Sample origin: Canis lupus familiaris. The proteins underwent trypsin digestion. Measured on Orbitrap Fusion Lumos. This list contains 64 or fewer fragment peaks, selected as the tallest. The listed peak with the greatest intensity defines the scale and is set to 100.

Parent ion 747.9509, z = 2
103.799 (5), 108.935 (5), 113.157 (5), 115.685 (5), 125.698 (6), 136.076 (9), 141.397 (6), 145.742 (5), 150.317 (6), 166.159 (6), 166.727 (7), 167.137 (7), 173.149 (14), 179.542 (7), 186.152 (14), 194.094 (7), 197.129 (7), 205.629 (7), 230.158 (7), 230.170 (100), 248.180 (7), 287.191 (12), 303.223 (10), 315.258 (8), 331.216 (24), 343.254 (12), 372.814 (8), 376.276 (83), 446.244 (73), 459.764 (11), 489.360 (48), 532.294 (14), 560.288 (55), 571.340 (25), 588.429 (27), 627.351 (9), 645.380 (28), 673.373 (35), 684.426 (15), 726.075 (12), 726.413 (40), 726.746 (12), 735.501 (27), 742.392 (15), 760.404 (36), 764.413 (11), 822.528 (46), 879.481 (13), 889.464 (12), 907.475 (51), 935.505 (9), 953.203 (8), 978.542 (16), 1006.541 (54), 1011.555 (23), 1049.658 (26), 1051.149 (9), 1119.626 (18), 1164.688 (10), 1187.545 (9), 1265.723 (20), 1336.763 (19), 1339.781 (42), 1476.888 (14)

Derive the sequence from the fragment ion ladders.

Charge 2+ and m/z 747.9509 put the neutral mass of the precursor at 1493.887 Da.

In the y series, reading runs from the C-terminus and begins at water plus a proton (19.018):
y1 376.276: +357.258 = K(+229.16)
y2 489.360: +113.084 = L/I
y3 588.429: +99.069 = V
y4 735.501: +147.072 = F
y5 822.528: +87.027 = S
y7 1049.658: +227.130 = possibly A + R, or L/I + N, or Q + V (order not shown)
y8 1164.688: +115.030 = D
Difference between MH+ and the last y ion: 330.21 = T with the terminal +229.16

b series | from N-terminus | start H+ (1.007):
b1 331.216: +330.209 = T with the terminal +229.16
b2 446.244: +115.028 = D
b3 560.288: +114.044 = N
b4 673.373: +113.085 = L/I
b5 760.404: +87.031 = S
b6 907.475: +147.071 = F
b7 1006.541: +99.066 = V
b8 1119.626: +113.085 = L/I
From the last b ion to the whole peptide (MH+, less water): 357.26 = K(+229.16)

Result: (tmt)-TDNISFVLK(tmt), 1493.886 Da (calculated). The steps do not tell L from I, so the letters chosen there are not shown by the ladders.

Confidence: very strong, 99%
Explained peaks: y(1) = 376.276; y(2) = 489.360; y(3) = 588.429; y(4) = 735.501; y(5) = 822.528; y(7) = 1049.658; y(8) = 1164.688; b(1) = 331.216; b(2) = 446.244; b(3) = 560.288; b(4) = 673.373; b(5) = 760.404; b(6) = 907.475; b(7) = 1006.541; b(8) = 1119.626; b(5)-H2O = 742.392; b(6)-H2O = 889.464; a(1) = 303.223; a(3) = 532.294; a(4) = 645.380; a(6) = 879.481; a(7) = 978.542; intact tag = 230.170